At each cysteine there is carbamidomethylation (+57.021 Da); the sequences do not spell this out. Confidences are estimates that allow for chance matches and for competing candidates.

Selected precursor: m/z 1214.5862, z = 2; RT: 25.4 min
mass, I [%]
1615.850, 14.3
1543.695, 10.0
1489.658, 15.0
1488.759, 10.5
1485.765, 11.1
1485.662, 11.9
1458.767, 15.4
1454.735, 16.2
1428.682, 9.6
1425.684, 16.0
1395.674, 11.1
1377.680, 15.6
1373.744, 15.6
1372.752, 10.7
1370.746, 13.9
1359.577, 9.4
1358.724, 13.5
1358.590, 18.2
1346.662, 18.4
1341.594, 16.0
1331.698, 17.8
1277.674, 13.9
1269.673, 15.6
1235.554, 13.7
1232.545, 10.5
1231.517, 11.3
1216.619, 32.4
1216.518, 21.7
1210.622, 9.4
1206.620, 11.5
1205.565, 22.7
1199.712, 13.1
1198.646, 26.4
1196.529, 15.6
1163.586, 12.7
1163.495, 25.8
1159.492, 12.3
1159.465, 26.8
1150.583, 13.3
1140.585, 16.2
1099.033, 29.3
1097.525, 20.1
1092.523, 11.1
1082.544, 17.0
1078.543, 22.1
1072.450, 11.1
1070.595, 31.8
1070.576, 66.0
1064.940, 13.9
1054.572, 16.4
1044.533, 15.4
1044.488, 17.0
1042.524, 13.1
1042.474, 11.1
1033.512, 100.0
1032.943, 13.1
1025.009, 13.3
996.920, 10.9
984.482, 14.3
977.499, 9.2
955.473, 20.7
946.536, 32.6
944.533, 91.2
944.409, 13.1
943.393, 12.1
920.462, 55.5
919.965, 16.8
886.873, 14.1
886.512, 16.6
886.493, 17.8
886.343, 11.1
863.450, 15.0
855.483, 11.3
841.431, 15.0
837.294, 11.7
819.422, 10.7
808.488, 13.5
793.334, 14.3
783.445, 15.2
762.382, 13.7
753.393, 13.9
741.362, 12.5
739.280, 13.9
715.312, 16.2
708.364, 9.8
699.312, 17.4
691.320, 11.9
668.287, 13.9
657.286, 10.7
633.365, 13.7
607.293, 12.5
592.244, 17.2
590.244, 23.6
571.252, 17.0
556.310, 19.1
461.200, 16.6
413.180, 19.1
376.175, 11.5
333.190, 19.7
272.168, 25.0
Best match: YAEPEPQEGASAGAPSPTLELASR - 85%
Modified residues: none; Formula: C104H162N28O39; Cleavages seen: 10 of 23; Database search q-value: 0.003; Protein: BTB/POZ domain-containing protein KCTD12 (Kctd12, Q6WVG3); Organism: Mus musculus; Order not fixed by the main ion series: Y1-A2, E3-P4, P6-E8, G9-A10, G13-A14, P15-S16, P17-L21, A22-R24
Ion assignments: y3 333.19; y8 886.49; y10 1070.58; y12 1198.65; y13 1269.67; y19²⁺ 919.97; y20²⁺ 984.48; y22²⁺ 1097.53; b4 461.20; b5 590.24; b8 944.41; b10 1072.45; b11 1159.49; b14 1358.59; p-H2O²⁺ 1205.57

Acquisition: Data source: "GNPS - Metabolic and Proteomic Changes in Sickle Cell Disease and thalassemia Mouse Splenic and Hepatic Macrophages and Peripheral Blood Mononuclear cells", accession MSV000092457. The origin of the sample is Mus musculus. Experimental condition: material: spleen macrophages; health: beta-thalassemia; genotype: Hbbth3/+ (heterozygous beta1/beta2 globin deletion). Peptides were generated by digestion with trypsin. The peptides were measured on timsTOF Pro 2.